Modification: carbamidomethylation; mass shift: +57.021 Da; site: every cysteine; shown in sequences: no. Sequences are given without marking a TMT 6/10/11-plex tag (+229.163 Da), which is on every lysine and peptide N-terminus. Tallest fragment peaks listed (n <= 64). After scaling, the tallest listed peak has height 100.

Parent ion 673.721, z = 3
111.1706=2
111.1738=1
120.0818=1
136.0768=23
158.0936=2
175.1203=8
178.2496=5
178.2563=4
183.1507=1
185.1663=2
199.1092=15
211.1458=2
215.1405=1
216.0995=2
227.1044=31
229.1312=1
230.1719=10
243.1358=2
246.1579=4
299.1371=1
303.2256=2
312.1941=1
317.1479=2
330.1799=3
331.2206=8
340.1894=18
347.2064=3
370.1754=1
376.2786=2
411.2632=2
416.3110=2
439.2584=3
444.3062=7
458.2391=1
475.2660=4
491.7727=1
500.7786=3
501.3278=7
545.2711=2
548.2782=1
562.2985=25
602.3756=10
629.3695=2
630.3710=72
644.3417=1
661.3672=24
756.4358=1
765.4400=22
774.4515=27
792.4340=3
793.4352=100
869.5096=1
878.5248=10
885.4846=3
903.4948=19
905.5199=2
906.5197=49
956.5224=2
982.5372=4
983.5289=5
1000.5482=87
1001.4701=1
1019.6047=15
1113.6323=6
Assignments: 175.1203 (y(1)); 246.1579 (y(2)); 347.2064 (y(3)); 475.2660 (y(4)); 562.2985 (y(5)); 661.3672 (y(6)); 774.4515 (y(7)); 903.4948 (y(8)); 1000.5482 (y(9)); 500.7786 (y(9)(2+)); 1113.6323 (y(10)); 331.2206 (b(1)); 444.3062 (b(2)); 501.3278 (b(3)); 630.3710 (b(4)); 793.4352 (b(5)); 906.5197 (b(6)); 1019.6047 (b(7)); 158.0936 (y(1)-NH3); 229.1312 (y(2)-NH3); 330.1799 (y(3)-NH3); 458.2391 (y(4)-NH3); 545.2711 (y(5)-NH3); 644.3417 (y(6)-NH3); 756.4358 (y(7)-H2O); 885.4846 (y(8)-H2O); 982.5372 (y(9)-H2O); 983.5289 (y(9)-NH3); 491.7727 (y(9)-H2O(2+)); 303.2256 (a(1)); 416.3110 (a(2)); 602.3756 (a(4)); 765.4400 (a(5)); 878.5248 (a(6)); 183.1507 (internal LP-CO); 199.1092 (internal PE-CO); 211.1458 (internal LP); 215.1405 (internal EL-CO); 216.0995 (internal SQ); 227.1044 (internal PE); 243.1358 (internal EL); 299.1371 (internal SQT-H2O); 317.1479 (internal SQT); 340.1894 (internal LPE); 439.2584 (internal PELV); 136.0768 (immonium Y); 230.1719 (cleaved tag)
What it could be:
1) TIGEYILPELVSQTAR	confident, 99%
Modifications: only the fixed ones | Chemical formula: C88[13C]4H152N21[15N]O28 | Calculated mass: 2018.1251 Da | Bonds covered: 15 of 15 | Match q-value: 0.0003 | Organism: Desulfitobacterium hafniense | Specificity: one end was not made by the enzyme

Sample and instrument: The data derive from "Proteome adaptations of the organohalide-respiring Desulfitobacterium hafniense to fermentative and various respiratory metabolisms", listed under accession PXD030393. Species sampled: Desulfitobacterium hafniense DCB-2. Sample conditions: strain: DCB-2; material: cells; extract: OFF-Gel peptide fraction; fraction: 02. Enzyme: trypsin. Instrument: Orbitrap Fusion Lumos; fragmentation: HCD.